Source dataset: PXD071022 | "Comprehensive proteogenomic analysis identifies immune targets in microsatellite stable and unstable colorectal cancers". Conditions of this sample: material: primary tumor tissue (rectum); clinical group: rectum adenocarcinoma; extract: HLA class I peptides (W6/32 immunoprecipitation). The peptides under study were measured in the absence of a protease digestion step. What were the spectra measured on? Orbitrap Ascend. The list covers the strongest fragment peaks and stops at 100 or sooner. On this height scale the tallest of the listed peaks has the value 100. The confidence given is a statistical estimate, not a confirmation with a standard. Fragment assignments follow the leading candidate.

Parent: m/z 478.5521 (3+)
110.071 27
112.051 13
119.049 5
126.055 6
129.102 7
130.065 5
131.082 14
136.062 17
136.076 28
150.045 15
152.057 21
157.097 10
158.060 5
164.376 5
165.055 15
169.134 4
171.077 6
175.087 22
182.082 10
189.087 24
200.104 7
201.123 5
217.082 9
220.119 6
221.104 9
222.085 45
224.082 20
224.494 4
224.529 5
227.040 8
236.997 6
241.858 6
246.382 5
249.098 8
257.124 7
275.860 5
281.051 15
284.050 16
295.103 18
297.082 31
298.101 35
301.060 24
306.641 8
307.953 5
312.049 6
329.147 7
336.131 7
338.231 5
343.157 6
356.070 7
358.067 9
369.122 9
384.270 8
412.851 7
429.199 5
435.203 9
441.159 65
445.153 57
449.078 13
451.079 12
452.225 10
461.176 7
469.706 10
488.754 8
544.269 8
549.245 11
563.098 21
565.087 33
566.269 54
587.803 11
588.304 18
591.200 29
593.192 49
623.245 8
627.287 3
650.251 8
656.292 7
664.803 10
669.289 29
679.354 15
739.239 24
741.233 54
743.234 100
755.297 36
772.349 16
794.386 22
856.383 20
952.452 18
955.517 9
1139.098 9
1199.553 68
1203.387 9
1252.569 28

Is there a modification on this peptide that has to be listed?
No modifications to list.

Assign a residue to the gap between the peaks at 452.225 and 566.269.
The distance between the peaks is 114.044, which fits the residue mass of asparagine (N), 114.043.

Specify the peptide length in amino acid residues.
Peptide length = 12 residues.

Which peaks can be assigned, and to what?
182.082 y1; 452.225 y3; 566.269 y4; 679.354 y5; 794.386 y6; 952.452 y8; 217.082 b2; 755.297 b7; 1252.569 b11; 435.203 y3-NH3; 549.245 y4-NH3; 1199.553 y10-H2O; 664.803 y11-H2O^2+; 623.245 b6-NH3; 189.087 a2; 110.071 Imm-H; 136.076 Imm-Y

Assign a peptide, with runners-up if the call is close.
SEQHSADLNRNY (prob. 99%)

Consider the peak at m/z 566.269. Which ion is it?
At m/z 566.269: y4, corresponding to the last 4 residues (NRNY), charge 1+.